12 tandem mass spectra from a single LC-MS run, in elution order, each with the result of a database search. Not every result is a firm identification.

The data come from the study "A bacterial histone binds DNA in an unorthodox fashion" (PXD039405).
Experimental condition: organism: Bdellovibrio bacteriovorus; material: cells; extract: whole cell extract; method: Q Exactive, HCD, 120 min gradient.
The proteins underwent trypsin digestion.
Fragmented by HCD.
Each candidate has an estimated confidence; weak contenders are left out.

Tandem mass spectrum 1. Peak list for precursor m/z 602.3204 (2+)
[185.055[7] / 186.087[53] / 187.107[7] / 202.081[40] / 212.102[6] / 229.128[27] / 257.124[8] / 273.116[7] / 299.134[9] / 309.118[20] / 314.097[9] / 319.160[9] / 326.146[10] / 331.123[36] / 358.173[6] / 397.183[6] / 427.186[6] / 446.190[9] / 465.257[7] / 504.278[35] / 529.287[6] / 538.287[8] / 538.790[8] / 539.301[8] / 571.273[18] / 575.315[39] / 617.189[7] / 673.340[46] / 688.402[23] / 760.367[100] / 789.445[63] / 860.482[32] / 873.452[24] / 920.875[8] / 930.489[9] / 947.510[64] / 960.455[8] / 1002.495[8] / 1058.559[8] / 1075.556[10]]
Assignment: GAGASATLAGKGDK 99%
Calculated monoisotopic mass: 1202.6255 Da
Intensity explained: 53%
Protein match: Large ribosomal subunit protein uL2 (rplB, Q6MJ17)
Protein's organism: Bdellovibrio bacteriovorus
Neutral mass: 1202.626 Da
Fragment assignments: 947.510 -> y10, 789.445 -> y8, 186.087 -> b3, 575.315 -> y6, 504.278 -> y5, 860.482 -> y9, 229.128 -> a4, 688.402 -> y7, 326.146 -> b5-H2O, 1075.556 -> y12, 930.489 -> y10-NH3, 319.160 -> y3, 257.124 -> b4, 538.790 -> y12^2 iso1, 538.287 -> y12^2, 1058.559 -> y12-NH3, 465.257 -> y10-H2O^2, 397.183 -> b6-H2O, 358.173 -> internal GKGD, 529.287 -> y12-H2O^2

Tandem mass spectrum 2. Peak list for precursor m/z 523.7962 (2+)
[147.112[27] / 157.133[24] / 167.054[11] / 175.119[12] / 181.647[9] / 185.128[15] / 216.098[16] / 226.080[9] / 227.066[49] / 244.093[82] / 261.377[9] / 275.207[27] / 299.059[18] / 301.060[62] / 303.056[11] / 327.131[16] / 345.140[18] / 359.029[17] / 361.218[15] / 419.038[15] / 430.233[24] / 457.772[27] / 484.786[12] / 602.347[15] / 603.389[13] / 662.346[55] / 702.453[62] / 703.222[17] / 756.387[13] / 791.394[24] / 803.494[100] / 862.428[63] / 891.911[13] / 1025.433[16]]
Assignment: DQTSQIVKK 95%
Calculated monoisotopic mass: 1045.5768 Da
Intensity explained: 47%
Protein match: Small ribosomal subunit protein uS15 (rpsO, Q6MMS3)
Protein's organism: Bdellovibrio bacteriovorus
Neutral mass: 1045.578 Da
Fragment assignments: 803.494 -> y7, 244.093 -> b2, 702.453 -> y6, 227.066 -> b2-NH3, 275.207 -> y2, 147.112 -> y1, 457.772 -> y8-NH3^2, 345.140 -> b3, 327.131 -> b3-H2O, 216.098 -> a2, 226.080 -> b2-H2O

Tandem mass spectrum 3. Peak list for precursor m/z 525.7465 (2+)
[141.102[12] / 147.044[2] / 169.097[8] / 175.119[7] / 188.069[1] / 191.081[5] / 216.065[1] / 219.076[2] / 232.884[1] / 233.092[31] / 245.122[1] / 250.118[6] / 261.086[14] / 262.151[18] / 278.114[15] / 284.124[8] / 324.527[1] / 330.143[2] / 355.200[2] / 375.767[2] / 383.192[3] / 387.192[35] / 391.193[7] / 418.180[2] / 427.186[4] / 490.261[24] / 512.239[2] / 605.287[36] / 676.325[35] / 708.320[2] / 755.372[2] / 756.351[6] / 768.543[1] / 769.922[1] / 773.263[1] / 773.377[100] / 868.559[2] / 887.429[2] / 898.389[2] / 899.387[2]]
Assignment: YNPADVESR 99%
Calculated monoisotopic mass: 1049.4778 Da
Intensity explained: 82%
Protein match: Valine--tRNA ligase (valS, Q6MQK8)
Protein's organism: Bdellovibrio bacteriovorus
Neutral mass: 1049.478 Da
Fragment assignments: 773.377 -> y7, 605.287 -> y5, 676.325 -> y6, 387.192 -> y7^2, 490.261 -> y4, 262.151 -> y2, 278.114 -> b2, 261.086 -> b2-NH3, 141.102 -> internal PA-CO, 284.124 -> internal PAD, 169.097 -> internal PA, 175.119 -> y1, 391.193 -> y3, 250.118 -> a2, 756.351 -> y7-NH3, 383.192 -> internal PADV, 755.372 -> y7-H2O, 245.122 -> y2-NH3

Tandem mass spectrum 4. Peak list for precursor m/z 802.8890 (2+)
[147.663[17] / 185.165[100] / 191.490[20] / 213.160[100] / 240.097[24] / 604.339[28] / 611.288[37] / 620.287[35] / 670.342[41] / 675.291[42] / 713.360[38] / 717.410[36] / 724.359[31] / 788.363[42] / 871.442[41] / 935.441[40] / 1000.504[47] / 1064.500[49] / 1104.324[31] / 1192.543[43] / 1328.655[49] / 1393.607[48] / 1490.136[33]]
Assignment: VLAEQEFLSM[Oxidation]HER 99%
Calculated monoisotopic mass: 1603.7664 Da
Intensity explained: 50%
Neutral mass: 1603.763 Da
Fragment assignments: 213.160 -> b2, 185.165 -> a2, 1000.504 -> b9-NH3, 1192.543 -> y9, 675.291 -> y5, 670.342 -> b6, 871.442 -> y7-CH4SO, 935.441 -> y7, 611.288 -> y5-CH4SO

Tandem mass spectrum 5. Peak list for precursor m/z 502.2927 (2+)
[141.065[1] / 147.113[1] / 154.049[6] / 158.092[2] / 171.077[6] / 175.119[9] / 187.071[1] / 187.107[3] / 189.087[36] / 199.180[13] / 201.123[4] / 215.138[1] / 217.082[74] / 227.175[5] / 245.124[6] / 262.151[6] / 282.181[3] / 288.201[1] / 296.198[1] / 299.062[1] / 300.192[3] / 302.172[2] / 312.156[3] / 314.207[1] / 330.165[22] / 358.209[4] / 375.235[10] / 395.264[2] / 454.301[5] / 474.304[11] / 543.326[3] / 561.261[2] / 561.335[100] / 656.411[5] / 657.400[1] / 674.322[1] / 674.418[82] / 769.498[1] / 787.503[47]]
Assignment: SEIISVISR 99%
Calculated monoisotopic mass: 1002.5710 Da
Intensity explained: 94%
Protein match: Enolase (eno, Q6MPQ2)
Protein's organism: Bdellovibrio bacteriovorus
Neutral mass: 1002.571 Da
Fragment assignments: 561.335 -> y5, 674.418 -> y6, 217.082 -> b2, 787.503 -> y7, 189.087 -> a2, 330.165 -> b3, 199.180 -> internal II-CO, 474.304 -> y4, 375.235 -> y3, 175.119 -> y1, 245.124 -> y2-NH3, 262.151 -> y2, 227.175 -> internal II, 656.411 -> y6-H2O, 358.209 -> y3-NH3, 201.123 -> internal IS, 300.192 -> internal ISV, 543.326 -> y5-H2O, 187.107 -> internal SV, 312.156 -> b3-H2O, 282.181 -> internal ISV-H2O, 302.172 -> a3, 158.092 -> y1-NH3, 769.498 -> y7-H2O, 314.207 -> internal IIS, 296.198 -> internal IIS-H2O

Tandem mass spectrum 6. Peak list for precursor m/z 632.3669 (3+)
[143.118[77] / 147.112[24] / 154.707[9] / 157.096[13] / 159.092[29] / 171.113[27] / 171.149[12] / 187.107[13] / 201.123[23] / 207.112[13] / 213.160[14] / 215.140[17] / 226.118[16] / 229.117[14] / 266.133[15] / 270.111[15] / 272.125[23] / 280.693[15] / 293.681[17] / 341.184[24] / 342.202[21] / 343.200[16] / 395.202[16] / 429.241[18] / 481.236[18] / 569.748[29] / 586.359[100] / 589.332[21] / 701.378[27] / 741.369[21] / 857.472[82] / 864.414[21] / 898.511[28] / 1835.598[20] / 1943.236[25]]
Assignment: VKDIIVEQLGVDPDKVK 90%
Calculated monoisotopic mass: 1894.0775 Da
Intensity explained: 44%
Protein match: Acyl carrier protein (acpP, Q6MLJ8)
Protein's organism: Bdellovibrio bacteriovorus
Neutral mass: 1894.079 Da
Fragment assignments: 586.359 -> y5, 857.472 -> y8, 898.511 -> y16^2, 701.378 -> y6, 341.184 -> internal PDK, 147.112 -> y1, 272.125 -> internal GVD, 342.202 -> internal DII, 429.241 -> y8^2, 293.681 -> y5^2, 343.200 -> b3

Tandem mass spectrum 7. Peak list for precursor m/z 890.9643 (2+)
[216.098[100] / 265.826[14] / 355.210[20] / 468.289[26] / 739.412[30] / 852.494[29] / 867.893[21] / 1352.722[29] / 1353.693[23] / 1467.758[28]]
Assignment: TNVNGTENVLEAAIHAK 90%
Calculated monoisotopic mass: 1779.9115 Da
Intensity explained: 73%
Protein match: UDP-glucose 4-epimerase (capE, Q6MME2)
Protein's organism: Bdellovibrio bacteriovorus
Neutral mass: 1779.914 Da
Fragment assignments: 216.098 -> b2, 739.412 -> y7, 1352.722 -> y13, 852.494 -> y8, 468.289 -> y4, 355.210 -> y3

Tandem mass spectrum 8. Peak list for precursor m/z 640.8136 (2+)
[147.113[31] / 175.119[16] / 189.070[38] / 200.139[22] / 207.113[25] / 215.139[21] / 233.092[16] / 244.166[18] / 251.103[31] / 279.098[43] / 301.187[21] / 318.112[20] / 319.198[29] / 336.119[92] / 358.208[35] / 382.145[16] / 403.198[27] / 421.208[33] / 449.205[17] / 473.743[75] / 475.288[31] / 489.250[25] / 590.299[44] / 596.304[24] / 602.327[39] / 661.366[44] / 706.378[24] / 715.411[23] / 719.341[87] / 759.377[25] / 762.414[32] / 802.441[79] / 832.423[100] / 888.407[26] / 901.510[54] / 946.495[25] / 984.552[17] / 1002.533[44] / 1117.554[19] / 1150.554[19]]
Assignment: YDGLIETMGGPK 99%
Calculated monoisotopic mass: 1279.6118 Da
Intensity explained: 50%
Protein match: Histidine--tRNA ligase (hisS, P60913)
Protein's organism: Bdellovibrio bacteriovorus
Neutral mass: 1279.613 Da
Fragment assignments: 832.423 -> y8, 336.119 -> b3, 719.341 -> y7, 1002.533 -> y10, 590.299 -> y6, 279.098 -> b2, 189.070 -> internal MG, 358.208 -> y4, 421.208 -> a4, 251.103 -> a2, 147.113 -> y1, 489.250 -> y5, 301.187 -> y3, 318.112 -> b3-H2O, 1117.554 -> y11, 244.166 -> y2, 449.205 -> b4

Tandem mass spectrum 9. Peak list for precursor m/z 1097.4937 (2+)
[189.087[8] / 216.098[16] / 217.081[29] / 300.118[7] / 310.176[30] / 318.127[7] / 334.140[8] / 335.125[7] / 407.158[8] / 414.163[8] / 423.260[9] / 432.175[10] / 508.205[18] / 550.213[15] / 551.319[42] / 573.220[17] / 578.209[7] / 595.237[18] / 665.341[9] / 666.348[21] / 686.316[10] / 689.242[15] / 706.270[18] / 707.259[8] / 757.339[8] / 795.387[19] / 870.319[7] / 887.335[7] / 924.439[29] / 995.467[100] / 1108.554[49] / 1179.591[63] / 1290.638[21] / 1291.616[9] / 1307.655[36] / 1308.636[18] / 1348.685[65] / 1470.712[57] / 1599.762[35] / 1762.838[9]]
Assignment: SETNYEYQAIAEEDGAIYK 99%
Calculated monoisotopic mass: 2192.9750 Da
Intensity explained: 80%
Protein match: Uncharacterized protein (B9G79_17555, A0A1Z3NCT6)
Protein's organism: Bdellovibrio bacteriovorus
Neutral mass: 2192.973 Da
Fragment assignments: 995.467 -> y9, 1179.591 -> y11, 1470.712 -> y13, 1108.554 -> y10, 551.319 -> y5, 1307.655 -> y12, 1599.762 -> y14, 310.176 -> y2, 924.439 -> y8, 217.081 -> b2, 1290.638 -> y12-NH3, 666.348 -> y6, 795.387 -> y7, 595.237 -> b5, 706.270 -> b6-H2O, 508.205 -> internal ETNY, 216.098 -> internal TN, 432.175 -> b4, 423.260 -> y3, 1762.838 -> y15, 407.158 -> internal NYE, 414.163 -> b4-H2O, 189.087 -> a2, 707.259 -> b6-NH3, 300.118 -> b3-H2O, 870.319 -> b7-NH3, 887.335 -> b7, 578.209 -> b5-NH3, 318.127 -> b3

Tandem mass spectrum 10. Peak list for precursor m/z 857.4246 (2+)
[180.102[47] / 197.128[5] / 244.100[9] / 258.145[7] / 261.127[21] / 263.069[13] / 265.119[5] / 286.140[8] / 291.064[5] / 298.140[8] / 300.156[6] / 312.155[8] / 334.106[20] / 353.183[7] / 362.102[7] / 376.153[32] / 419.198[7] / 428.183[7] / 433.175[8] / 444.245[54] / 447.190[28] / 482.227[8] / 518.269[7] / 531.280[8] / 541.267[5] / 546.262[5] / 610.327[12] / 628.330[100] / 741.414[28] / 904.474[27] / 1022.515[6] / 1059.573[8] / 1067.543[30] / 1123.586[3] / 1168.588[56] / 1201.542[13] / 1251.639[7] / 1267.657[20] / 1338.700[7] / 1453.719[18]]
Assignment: LM[Oxidation]DAVTYYLPSPAEK 99%
Calculated monoisotopic mass: 1712.8331 Da
Intensity explained: 82%
Protein match: Elongation factor G 2 (fusA2, Q6MP77)
Protein's organism: Bdellovibrio bacteriovorus
Neutral mass: 1712.835 Da
Fragment assignments: 628.330 -> y6, 1168.588 -> y10, 444.245 -> y4, 376.153 -> b3, 1067.543 -> y9, 447.190 -> b4, 741.414 -> y7, 904.474 -> y8, 261.127 -> b2, 1267.657 -> y11, 334.106 -> internal M[Oxidation]DA, 1453.719 -> y13, 263.069 -> internal M[Oxidation]D, 433.175 -> internal M[Oxidation]DAV, 298.140 -> internal PAE, 312.155 -> b3-CH4SO, 286.140 -> internal DAV, 531.280 -> y5, 482.227 -> internal PSPAE, 353.183 -> internal PSPA, 419.198 -> a4, 428.183 -> internal TYY, 258.145 -> y2-H2O, 1338.700 -> y12, 1022.515 -> b9-CH4SO, 197.128 -> b2-CH4SO, 546.262 -> b5, 265.119 -> internal TY, 541.267 -> internal TYYL

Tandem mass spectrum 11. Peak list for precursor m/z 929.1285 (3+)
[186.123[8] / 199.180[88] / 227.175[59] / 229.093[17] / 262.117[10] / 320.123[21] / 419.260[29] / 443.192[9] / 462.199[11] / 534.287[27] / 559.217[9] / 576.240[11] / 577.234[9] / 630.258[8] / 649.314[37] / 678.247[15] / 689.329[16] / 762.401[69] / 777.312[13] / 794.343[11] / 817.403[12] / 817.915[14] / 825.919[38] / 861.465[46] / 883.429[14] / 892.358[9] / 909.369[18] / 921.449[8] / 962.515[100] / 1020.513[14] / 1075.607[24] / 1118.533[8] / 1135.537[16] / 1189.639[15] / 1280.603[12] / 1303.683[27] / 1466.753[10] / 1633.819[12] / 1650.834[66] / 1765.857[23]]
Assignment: ILFGDFNNVDPSYNNLTVLDDSGKK 99%
Calculated monoisotopic mass: 2784.3606 Da
Intensity explained: 85%
Protein match: Prepilin-type N-terminal cleavage/methylation domain-containing protein (Bd2210, Q6ML13)
Protein's organism: Bdellovibrio bacteriovorus
Neutral mass: 2784.364 Da
Fragment assignments: 962.515 -> y9, 199.180 -> a2, 762.401 -> y7, 1650.834 -> y15, 227.175 -> b2, 861.465 -> y8, 825.919 -> y15^2, 649.314 -> y6, 419.260 -> y4, 534.287 -> y5, 1303.683 -> y12, 1075.607 -> y10, 1765.857 -> y16, 320.123 -> internal FGD, 229.093 -> internal NN, 689.329 -> internal PSYNNL, 1135.537 -> b10, 1189.639 -> y11, 883.429 -> y16^2, 1020.513 -> b9, 817.403 -> y15-NH3^2, 462.199 -> internal PSYN, 576.240 -> internal PSYNN, 1466.753 -> y13, 262.117 -> internal FN, 921.449 -> b8, 186.123 -> internal GK

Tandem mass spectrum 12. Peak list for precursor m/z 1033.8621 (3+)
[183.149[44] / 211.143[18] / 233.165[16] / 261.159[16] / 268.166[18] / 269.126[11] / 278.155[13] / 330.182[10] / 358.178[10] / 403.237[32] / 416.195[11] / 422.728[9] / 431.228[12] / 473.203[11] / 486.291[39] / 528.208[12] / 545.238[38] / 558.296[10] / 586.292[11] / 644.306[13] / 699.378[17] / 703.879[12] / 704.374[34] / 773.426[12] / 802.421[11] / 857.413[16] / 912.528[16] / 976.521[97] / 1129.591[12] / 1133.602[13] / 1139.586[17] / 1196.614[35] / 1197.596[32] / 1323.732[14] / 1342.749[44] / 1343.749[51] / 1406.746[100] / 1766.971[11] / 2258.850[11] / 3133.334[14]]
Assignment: LFSLSGNVMTPGNFEVPLGYPLM[Oxidation]DLIMK 60%
Neutral mass: 3098.564 Da
Fragment assignments: 1406.746 -> y12, 976.521 -> y8, 1343.749 -> y12-CH4SO iso1, 1342.749 -> y12-CH4SO, 545.238 -> internal PGNFE, 1196.614 -> y10, 268.166 -> internal PLG, 699.378 -> internal PLM[Oxidation]DLI, 1139.586 -> y9, 233.165 -> a2, 261.159 -> b2, 912.528 -> y8-CH4SO, 644.306 -> internal PGNFEV, 278.155 -> y2, 703.879 -> y12^2, 431.228 -> y7-H2O^2, 1129.591 -> b11-H2O, 416.195 -> internal PGNF, 269.126 -> internal PGN, 586.292 -> internal PLM[Oxidation]DL, 330.182 -> b3-H2O, 358.178 -> internal PLM[Oxidation]